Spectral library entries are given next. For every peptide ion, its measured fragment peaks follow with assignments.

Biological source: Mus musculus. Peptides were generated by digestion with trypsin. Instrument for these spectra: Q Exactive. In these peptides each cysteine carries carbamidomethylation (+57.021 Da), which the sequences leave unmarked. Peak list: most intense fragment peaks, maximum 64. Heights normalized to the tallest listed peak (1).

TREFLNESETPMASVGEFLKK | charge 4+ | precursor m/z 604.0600
  MZ=169.098; height=0.12
  MZ=175.088; height=0.07
  MZ=175.120; height=0.38
  MZ=197.129; height=0.07
  MZ=199.108; height=0.08
  MZ=199.181; height=0.12
  MZ=200.140; height=0.12
  MZ=201.106; height=0.16
  MZ=201.124; height=0.14
  MZ=215.139; height=0.14
  MZ=216.098; height=0.12
  MZ=217.081; height=0.17
  MZ=217.098; height=0.18
  MZ=226.119; height=0.07
  MZ=228.134; height=0.28
  MZ=229.100; height=0.17
  MZ=234.124; height=0.81
  MZ=237.134; height=0.16
  MZ=241.129; height=0.13; ann=b2-NH3
  MZ=244.093; height=0.11
  MZ=249.161; height=0.07
  MZ=262.119; height=0.38
  MZ=275.208; height=0.17; ann=y2
  MZ=286.151; height=0.07
  MZ=303.177; height=0.34; ann=y8^3+
  MZ=341.220; height=0.22
  MZ=341.717; height=0.16
  MZ=366.178; height=0.26
  MZ=387.200; height=0.14; ann=b3
  MZ=409.186; height=0.20
  MZ=416.263; height=0.67
  MZ=480.221; height=0.44
  MZ=506.276; height=0.26; ann=a4
  MZ=529.349; height=0.07
  MZ=534.269; height=0.50; ann=b4
  MZ=535.363; height=0.12; ann=y4
  MZ=585.374; height=0.16
  MZ=586.374; height=0.32
  MZ=593.305; height=0.20
  MZ=619.365; height=0.22
  MZ=647.352; height=0.42; ann=b5
  MZ=654.362; height=0.10; ann=y12^2+
  MZ=654.857; height=0.12; ann=y12^2+ isotope
  MZ=682.427; height=0.97
  MZ=683.430; height=1.00
  MZ=701.393; height=0.16
  MZ=721.431; height=0.30; ann=y6
  MZ=761.395; height=0.31; ann=b6
  MZ=796.462; height=0.15
  MZ=797.474; height=0.31
  MZ=813.384; height=0.15
  MZ=831.437; height=0.07
  MZ=862.422; height=0.07
  MZ=872.534; height=0.14
  MZ=890.435; height=0.07; ann=b7
  MZ=907.527; height=0.23; ann=y8
  MZ=944.541; height=0.44
  MZ=965.505; height=0.07
  MZ=978.571; height=0.32; ann=y9
  MZ=1030.505; height=0.14
  MZ=1109.600; height=0.07; ann=y10
  MZ=1110.613; height=0.11
  MZ=1206.653; height=0.14; ann=y11
  MZ=1207.659; height=0.16; ann=y11 isotope
Confidence in the match: 99%

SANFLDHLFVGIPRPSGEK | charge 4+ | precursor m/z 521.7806
  MZ=147.113; height=0.29; ann=y1
  MZ=155.082; height=0.21
  MZ=159.077; height=0.61; ann=b2
  MZ=159.091; height=0.10
  MZ=173.093; height=0.08
  MZ=173.129; height=0.31
  MZ=175.119; height=0.36
  MZ=183.077; height=0.10
  MZ=186.088; height=0.08
  MZ=200.140; height=0.08
  MZ=201.124; height=0.20
  MZ=217.098; height=0.08
  MZ=219.150; height=0.19
  MZ=223.156; height=0.20
  MZ=233.165; height=0.38
  MZ=234.124; height=0.69
  MZ=236.066; height=0.09
  MZ=251.150; height=0.24
  MZ=253.093; height=0.43
  MZ=261.160; height=0.22
  MZ=262.089; height=0.08
  MZ=262.119; height=0.25
  MZ=301.129; height=0.18
  MZ=312.119; height=0.10
  MZ=348.165; height=0.09
  MZ=366.177; height=0.49; ann=LDH internal
  MZ=377.200; height=0.08; ann=y7-NH3^2+
  MZ=385.712; height=0.24; ann=y7^2+
  MZ=447.588; height=0.09
  MZ=447.920; height=0.11
  MZ=470.763; height=0.10; ann=y9^2+
  MZ=479.606; height=0.22; ann=y13^3+
  MZ=501.940; height=0.10
  MZ=513.247; height=0.26; ann=FLDH internal
  MZ=513.350; height=0.21
  MZ=518.281; height=0.11
  MZ=545.803; height=0.20
  MZ=555.640; height=0.10; ann=b15^3+
  MZ=593.834; height=0.21; ann=y11^2+
  MZ=594.329; height=0.21
  MZ=596.314; height=0.08
  MZ=602.349; height=0.44
  MZ=604.666; height=0.18; ann=y16^3+
  MZ=624.313; height=0.11; ann=PRPSGE internal
  MZ=637.343; height=0.24
  MZ=642.320; height=0.27
  MZ=650.373; height=0.20; ann=y12^2+
  MZ=670.875; height=0.33
  MZ=718.904; height=0.11; ann=y13^2+
  MZ=719.408; height=0.18; ann=y13^2+ isotope
  MZ=752.410; height=0.49; ann=y7-H2O
  MZ=753.396; height=0.23; ann=y7-NH3
  MZ=770.418; height=1.00; ann=y7
  MZ=776.418; height=0.22; ann=y14^2+
  MZ=782.431; height=0.10
  MZ=794.420; height=0.10
  MZ=843.385; height=0.08
  MZ=871.411; height=0.09
  MZ=911.508; height=0.10
  MZ=940.523; height=0.63; ann=y9
  MZ=1039.581; height=0.23; ann=y10
  MZ=1040.570; height=0.32
  MZ=1186.674; height=0.37
  MZ=1187.660; height=0.29
Confidence in the match: 99%

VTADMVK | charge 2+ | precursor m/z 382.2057
  MZ=55.055; height=0.06
  MZ=56.050; height=0.04
  MZ=60.057; height=0.02
  MZ=70.066; height=0.12
  MZ=72.082; height=1.00; ann=imm(V)
  MZ=74.061; height=0.06; ann=imm(T)
  MZ=84.045; height=0.08
  MZ=84.082; height=0.09; ann=imm(K-NH3)
  MZ=86.097; height=0.35
  MZ=87.056; height=0.01
  MZ=88.040; height=0.01; ann=imm(D)
  MZ=101.072; height=0.06
  MZ=102.056; height=0.02
  MZ=104.053; height=0.11; ann=imm(M)
  MZ=110.072; height=0.16
  MZ=112.087; height=0.02
  MZ=115.087; height=0.01
  MZ=120.081; height=0.28
  MZ=128.107; height=0.09
  MZ=129.103; height=0.10; ann=y1-H2O
  MZ=130.087; height=0.05; ann=y1-NH3
  MZ=136.076; height=0.04
  MZ=138.092; height=0.02
  MZ=145.098; height=0.01; ann=TA-CO internal
  MZ=147.113; height=0.11; ann=y1
  MZ=155.118; height=0.02
  MZ=156.077; height=0.01
  MZ=158.093; height=0.02
  MZ=173.093; height=0.02; ann=TA internal
  MZ=173.129; height=0.19; ann=a2
  MZ=175.119; height=0.07
  MZ=182.082; height=0.02
  MZ=183.113; height=0.03; ann=b2-H2O
  MZ=201.124; height=0.12; ann=b2
  MZ=219.150; height=0.03
  MZ=245.125; height=0.01
  MZ=246.181; height=0.06; ann=y2
  MZ=247.075; height=0.01; ann=DM internal
  MZ=249.124; height=0.02
  MZ=249.643; height=0.03
  MZ=256.177; height=0.01
  MZ=261.156; height=0.01
  MZ=262.152; height=0.03
  MZ=283.129; height=0.03
  MZ=288.119; height=0.08; ann=TAD internal
  MZ=311.674; height=0.04
  MZ=318.112; height=0.05; ann=ADM internal
  MZ=343.163; height=0.03
  MZ=361.220; height=0.04
  MZ=375.250; height=0.02
  MZ=377.222; height=0.04; ann=y3
  MZ=393.209; height=0.02
  MZ=403.245; height=0.03
  MZ=419.160; height=0.03; ann=TADM internal
  MZ=488.334; height=0.02
  MZ=489.264; height=0.01
  MZ=492.247; height=0.02; ann=y4
  MZ=498.279; height=0.03
  MZ=516.330; height=0.02
  MZ=517.272; height=0.02
  MZ=518.226; height=0.01; ann=b5
  MZ=563.286; height=0.08; ann=y5
  MZ=644.387; height=0.02
  MZ=664.334; height=0.08; ann=y6
Confidence in the match: 99%

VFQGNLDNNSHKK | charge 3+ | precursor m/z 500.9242
  MZ=110.072; height=0.11; ann=imm(H)
  MZ=120.081; height=1.00; ann=imm(F)
  MZ=127.051; height=0.04
  MZ=129.103; height=0.17; ann=y1-H2O
  MZ=130.086; height=0.06; ann=y1-NH3
  MZ=136.076; height=0.03
  MZ=141.066; height=0.03
  MZ=147.113; height=0.12; ann=y1
  MZ=155.045; height=0.03
  MZ=158.093; height=0.03; ann=QG-CO internal
  MZ=165.103; height=0.11
  MZ=168.077; height=0.03
  MZ=169.060; height=0.03
  MZ=172.072; height=0.08; ann=GN internal
  MZ=175.120; height=0.14
  MZ=186.089; height=0.04; ann=QG internal
  MZ=200.139; height=0.04; ann=NL-CO internal
  MZ=214.119; height=0.03
  MZ=219.150; height=0.37; ann=a2
  MZ=225.098; height=0.03; ann=SH internal
  MZ=228.134; height=0.02; ann=NL internal
  MZ=240.134; height=0.02
  MZ=242.149; height=0.04
  MZ=244.166; height=0.04
  MZ=247.145; height=0.08; ann=b2
  MZ=260.197; height=0.03
  MZ=266.161; height=0.05; ann=HK internal
  MZ=271.177; height=0.05
  MZ=275.208; height=0.06; ann=y2
  MZ=276.134; height=0.08; ann=FQ internal
  MZ=282.118; height=0.03
  MZ=283.104; height=0.13
  MZ=300.130; height=0.03; ann=QGN internal
  MZ=313.186; height=0.02
  MZ=331.198; height=0.12
  MZ=364.195; height=0.04; ann=y6^2+
  MZ=368.193; height=0.04
  MZ=388.220; height=0.08
  MZ=412.266; height=0.03; ann=y3
  MZ=421.709; height=0.03; ann=y7^2+
  MZ=478.251; height=0.02; ann=y8^2+
  MZ=483.298; height=0.03
  MZ=484.220; height=0.02
  MZ=484.299; height=0.05
  MZ=499.298; height=0.03; ann=y4
  MZ=510.228; height=0.02
  MZ=546.259; height=0.04; ann=b5
  MZ=555.265; height=0.04; ann=y10-NH3^2+
  MZ=563.786; height=0.08; ann=y10^2+
  MZ=610.292; height=0.03
  MZ=610.789; height=0.06
  MZ=613.338; height=0.02; ann=y5
  MZ=618.809; height=0.08; ann=y11-H2O^2+
  MZ=619.304; height=0.14; ann=y11-NH3^2+
  MZ=620.297; height=0.02
  MZ=683.825; height=0.03
  MZ=696.301; height=0.03
  MZ=727.387; height=0.08; ann=y6
  MZ=825.377; height=0.03; ann=y7-NH3
  MZ=842.410; height=0.11; ann=y7
  MZ=843.424; height=0.04
  MZ=955.487; height=0.03; ann=y8
  MZ=1126.562; height=0.07; ann=y10
  MZ=1127.547; height=0.03
Confidence in the match: 99%